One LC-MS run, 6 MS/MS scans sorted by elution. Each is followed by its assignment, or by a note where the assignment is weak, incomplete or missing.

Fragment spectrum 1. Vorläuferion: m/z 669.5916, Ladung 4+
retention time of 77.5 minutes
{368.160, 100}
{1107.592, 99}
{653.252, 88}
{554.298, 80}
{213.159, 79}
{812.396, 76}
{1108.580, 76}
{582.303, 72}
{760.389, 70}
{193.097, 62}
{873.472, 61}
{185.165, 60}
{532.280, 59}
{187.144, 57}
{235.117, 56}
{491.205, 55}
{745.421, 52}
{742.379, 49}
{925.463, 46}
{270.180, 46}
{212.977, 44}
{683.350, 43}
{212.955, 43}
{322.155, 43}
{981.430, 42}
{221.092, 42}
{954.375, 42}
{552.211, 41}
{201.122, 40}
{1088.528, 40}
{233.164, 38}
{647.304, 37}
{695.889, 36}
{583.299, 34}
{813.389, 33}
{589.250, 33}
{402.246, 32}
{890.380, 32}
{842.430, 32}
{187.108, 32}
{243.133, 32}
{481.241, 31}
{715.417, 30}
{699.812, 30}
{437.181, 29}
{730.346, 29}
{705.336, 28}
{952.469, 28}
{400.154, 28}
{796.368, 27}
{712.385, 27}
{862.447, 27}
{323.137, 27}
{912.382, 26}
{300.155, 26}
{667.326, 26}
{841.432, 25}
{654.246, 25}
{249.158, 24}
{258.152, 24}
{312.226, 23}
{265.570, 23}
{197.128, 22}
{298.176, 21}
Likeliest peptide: TC[+71.0371]EEHQLC[+71.0371]VVAVLPHILDTGAAGR isolated at M+1 (90%)
Ion assignments:
1107.592	y11
554.298	y11^2+
760.389	y8
873.472	y9
532.280	y6
745.421	y15^2+
742.379	y8-H2O
270.180	internal VVA
647.304	y7
695.889	y14^2+
400.154	b6^2+
912.382	b7

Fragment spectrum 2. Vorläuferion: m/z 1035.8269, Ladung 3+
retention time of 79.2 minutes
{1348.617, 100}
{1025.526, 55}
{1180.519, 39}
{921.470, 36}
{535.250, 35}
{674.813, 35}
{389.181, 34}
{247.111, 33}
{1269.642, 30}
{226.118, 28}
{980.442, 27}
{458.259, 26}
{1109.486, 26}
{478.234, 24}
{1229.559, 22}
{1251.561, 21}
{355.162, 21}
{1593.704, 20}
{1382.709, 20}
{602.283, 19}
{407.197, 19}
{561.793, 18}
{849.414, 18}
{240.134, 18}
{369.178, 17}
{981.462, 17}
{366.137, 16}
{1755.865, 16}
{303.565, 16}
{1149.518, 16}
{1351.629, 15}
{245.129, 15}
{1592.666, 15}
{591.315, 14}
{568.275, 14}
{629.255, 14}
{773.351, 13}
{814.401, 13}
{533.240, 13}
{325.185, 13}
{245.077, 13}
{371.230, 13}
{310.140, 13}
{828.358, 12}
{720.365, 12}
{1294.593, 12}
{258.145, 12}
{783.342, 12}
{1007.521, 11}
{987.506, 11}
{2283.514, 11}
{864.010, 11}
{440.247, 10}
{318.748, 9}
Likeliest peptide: KLESPPASTNPFLEDEPAAEMEELAMEK isolated at M+2 (99%)
Ion assignments:
1348.617	y12
1025.526	b10
1180.519	y10
674.813	y12^2+
389.181	y3-H2O
1269.642	b12
980.442	y8
458.259	b4
1109.486	y9
478.234	y4
1251.561	y11
1382.709	b13
602.283	internal PFLED
407.197	y3
561.793	b11^2+
849.414	y7
240.134	internal PAA
369.178	internal EPAA
1755.865	b16
245.129	internal PF
1592.666	y14
591.315	y5
568.275	internal PPASTN
245.077	internal ED
371.230	b3
720.365	y6
258.145	y2-H2O
1007.521	b10-H2O
440.247	b4-H2O

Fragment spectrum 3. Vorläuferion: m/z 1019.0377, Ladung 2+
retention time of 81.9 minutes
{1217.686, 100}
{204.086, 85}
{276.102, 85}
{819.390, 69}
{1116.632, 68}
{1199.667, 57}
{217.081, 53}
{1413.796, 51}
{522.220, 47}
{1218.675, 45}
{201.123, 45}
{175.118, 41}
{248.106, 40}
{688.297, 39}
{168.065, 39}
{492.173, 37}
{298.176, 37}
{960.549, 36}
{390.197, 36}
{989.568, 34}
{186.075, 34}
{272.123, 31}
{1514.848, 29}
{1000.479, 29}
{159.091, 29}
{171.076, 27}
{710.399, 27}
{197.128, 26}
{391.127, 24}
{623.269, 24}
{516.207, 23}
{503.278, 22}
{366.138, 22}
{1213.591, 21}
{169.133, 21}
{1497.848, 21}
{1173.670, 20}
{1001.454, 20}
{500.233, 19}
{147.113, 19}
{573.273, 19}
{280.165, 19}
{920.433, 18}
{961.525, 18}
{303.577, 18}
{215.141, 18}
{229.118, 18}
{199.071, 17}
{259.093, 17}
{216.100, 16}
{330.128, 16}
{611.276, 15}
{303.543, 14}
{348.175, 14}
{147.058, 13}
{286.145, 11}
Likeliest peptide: DLGPTLLIHGVTPVTC[+71.0371]TDL isolated at M+1 (99%)
Ion assignments:
1217.686	b12
819.390	y7
1116.632	b11
1199.667	b12-H2O
1413.796	b14
522.220	y4
201.123	a2
688.297	internal PVTC[+71.0371]TD
492.173	internal TC[+71.0371]TD
298.176	internal VTP
960.549	b9
1514.848	b15
710.399	b7
391.127	internal C[+71.0371]TD
623.269	y5
1213.591	y11
280.165	internal VTP-H2O
920.433	y8
229.118	b2
348.175	y3
286.145	b3

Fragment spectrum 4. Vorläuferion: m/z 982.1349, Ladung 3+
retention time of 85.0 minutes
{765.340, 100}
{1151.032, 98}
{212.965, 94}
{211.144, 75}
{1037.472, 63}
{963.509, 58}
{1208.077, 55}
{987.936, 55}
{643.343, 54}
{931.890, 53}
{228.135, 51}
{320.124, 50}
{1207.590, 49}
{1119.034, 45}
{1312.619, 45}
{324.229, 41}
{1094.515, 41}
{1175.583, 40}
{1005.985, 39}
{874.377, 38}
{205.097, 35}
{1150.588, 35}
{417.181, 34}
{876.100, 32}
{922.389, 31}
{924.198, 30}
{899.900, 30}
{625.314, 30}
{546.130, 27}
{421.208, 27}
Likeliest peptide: GFDPLLN[+0.9840]LVLDGTIEYM[+15.9949]RDPDDQYK (20%) or GFDPLLNLVLDGTIEYM[+15.9949]RDPDDQ[+0.9840]YK (10%)
Ion assignments (first sequence):
765.340	y6
1037.472	y17^2+
1208.077	y20^2+
987.936	y16^2+
643.343	b6
320.124	b3
324.229	internal PLL
205.097	b2
417.181	b4
922.389	y15-H2O^2+
421.208	y3-NH3

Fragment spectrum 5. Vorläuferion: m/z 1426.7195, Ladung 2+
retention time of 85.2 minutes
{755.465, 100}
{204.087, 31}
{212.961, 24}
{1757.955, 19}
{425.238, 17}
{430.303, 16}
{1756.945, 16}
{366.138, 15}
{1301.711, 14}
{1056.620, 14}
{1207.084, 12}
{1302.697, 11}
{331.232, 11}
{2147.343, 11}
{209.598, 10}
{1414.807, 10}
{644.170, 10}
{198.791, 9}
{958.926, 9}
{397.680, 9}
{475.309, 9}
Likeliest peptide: AESIMFQTWGADVINMTTVPEVVLAK isolated at M+2 (55%) or AESIMFQ[+0.9840]TWGADVINMTTVPEVVLAK isolated at M+1 (30%)
Ion assignments (first sequence):
755.465	y7
1757.955	y17 13C
425.238	internal VPEV
430.303	y4
1756.945	y17
1301.711	y12
1056.620	y10
331.232	y3
1414.807	y13

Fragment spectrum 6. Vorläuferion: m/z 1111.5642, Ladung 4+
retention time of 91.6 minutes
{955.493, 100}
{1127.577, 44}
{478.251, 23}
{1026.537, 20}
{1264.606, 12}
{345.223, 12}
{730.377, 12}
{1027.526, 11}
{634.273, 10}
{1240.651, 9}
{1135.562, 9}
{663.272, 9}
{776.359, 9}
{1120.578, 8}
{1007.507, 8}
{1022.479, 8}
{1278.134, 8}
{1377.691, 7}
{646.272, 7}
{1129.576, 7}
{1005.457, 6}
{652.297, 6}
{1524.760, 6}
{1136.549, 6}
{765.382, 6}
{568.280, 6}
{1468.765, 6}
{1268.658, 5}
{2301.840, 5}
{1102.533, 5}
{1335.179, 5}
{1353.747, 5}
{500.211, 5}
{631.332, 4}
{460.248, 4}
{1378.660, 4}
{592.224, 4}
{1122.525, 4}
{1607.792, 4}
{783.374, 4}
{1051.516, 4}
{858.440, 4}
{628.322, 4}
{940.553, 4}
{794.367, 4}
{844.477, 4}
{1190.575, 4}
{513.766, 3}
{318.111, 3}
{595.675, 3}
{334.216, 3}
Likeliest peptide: EQPYYLDLIELFLQSSYQTEIGQTLDLITAPQGNVDLGR isolated at M+2 (50%) or EQPYYLDLIELFLQ[+0.9840]SSYQTEIGQTLDLITAPQGNVDLGR isolated at M+1 (10%) or EQPYYLDLIELFLQSSYQTEIGQ[+0.9840]TLDLITAPQGNVDLGR isolated at M+1 (10%) or EQPYYLDLIELFLQSSYQ[+0.9840]TEIGQTLDLITAPQGNVDLGR isolated at M+1 (10%)
Ion assignments (first sequence):
955.493	y9
1127.577	y11
478.251	y9^2+
1026.537	y10
1264.606	b10
345.223	y3
730.377	y7
1240.651	y12
1135.562	b9
663.272	b5-H2O
776.359	b6-H2O
1022.479	b8
1377.691	b11
1005.457	b8-NH3
652.297	internal PYYLD
1524.760	b12
765.382	internal PYYLDL
1468.765	y14
1353.747	y13
500.211	b4-H2O
460.248	y4
858.440	y8
794.367	b6
513.766	y10^2+

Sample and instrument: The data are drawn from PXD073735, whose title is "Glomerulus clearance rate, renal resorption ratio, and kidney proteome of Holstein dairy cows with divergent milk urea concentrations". The sample comes from Bos taurus. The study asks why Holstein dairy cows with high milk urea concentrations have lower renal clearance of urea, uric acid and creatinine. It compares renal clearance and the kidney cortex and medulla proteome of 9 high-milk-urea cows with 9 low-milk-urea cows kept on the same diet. Conditions of this sample: strain: German Holstein; material: kidney cortex and medulla; medium: total mixed ration, 15% crude protein. The proteins underwent trypsin digestion. Instrument = Q Exactive HF.